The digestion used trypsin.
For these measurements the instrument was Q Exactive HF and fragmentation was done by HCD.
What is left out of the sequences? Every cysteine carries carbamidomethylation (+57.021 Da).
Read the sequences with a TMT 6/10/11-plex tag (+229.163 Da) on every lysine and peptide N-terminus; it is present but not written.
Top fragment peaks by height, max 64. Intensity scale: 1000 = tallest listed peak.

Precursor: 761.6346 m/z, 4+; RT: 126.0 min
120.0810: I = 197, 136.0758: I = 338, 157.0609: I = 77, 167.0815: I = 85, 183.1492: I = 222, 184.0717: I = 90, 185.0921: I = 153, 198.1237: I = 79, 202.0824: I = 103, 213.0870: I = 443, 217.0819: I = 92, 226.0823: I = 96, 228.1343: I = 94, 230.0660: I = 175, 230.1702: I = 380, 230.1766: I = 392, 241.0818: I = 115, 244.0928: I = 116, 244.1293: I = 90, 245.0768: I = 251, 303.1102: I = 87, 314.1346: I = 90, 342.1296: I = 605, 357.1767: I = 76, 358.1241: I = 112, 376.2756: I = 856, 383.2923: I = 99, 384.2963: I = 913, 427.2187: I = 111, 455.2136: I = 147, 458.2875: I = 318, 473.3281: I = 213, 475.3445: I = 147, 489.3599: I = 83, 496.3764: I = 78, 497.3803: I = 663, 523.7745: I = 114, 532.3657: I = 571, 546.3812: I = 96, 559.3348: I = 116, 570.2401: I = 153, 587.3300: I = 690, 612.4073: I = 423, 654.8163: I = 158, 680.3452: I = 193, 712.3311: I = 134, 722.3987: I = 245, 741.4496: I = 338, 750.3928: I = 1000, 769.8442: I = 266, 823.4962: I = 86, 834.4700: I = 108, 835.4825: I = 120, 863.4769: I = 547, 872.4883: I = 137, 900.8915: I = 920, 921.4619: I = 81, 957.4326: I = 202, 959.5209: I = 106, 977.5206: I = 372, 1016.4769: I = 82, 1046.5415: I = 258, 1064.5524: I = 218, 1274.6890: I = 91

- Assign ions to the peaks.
    376.2756 y1+ +K
  475.3445 y2+ +V
  532.3657 y3+ +G
  750.3928 y17+++
  680.3452 b4+
  1064.5524 b7+ +DRL
  654.8163 b9++ +ED
  712.3311 b10++ +D
  769.8442 b11++ +D
  900.8915 b13++ +FD
  957.4326 b14++ +L
  1046.5415 b7-H2O+
  523.7745 b7-H2O++
  357.1767 ENL internal
  120.0810 imm. F
  230.1702 tag ion

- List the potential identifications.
  TSFDDRLEDDDFDLIEENLGVK
Probability: 99%

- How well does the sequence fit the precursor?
  We calculate m/z 761.6342, so the error is +0.6 ppm.

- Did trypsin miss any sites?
  The enzyme failed to cut after R6, giving a count of 1.

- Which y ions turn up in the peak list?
  y1, y2, y3 and y17.

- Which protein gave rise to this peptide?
  Transcription elongation factor SPT6 (SUPT6H, Q7KZ85), residues 90 to 111.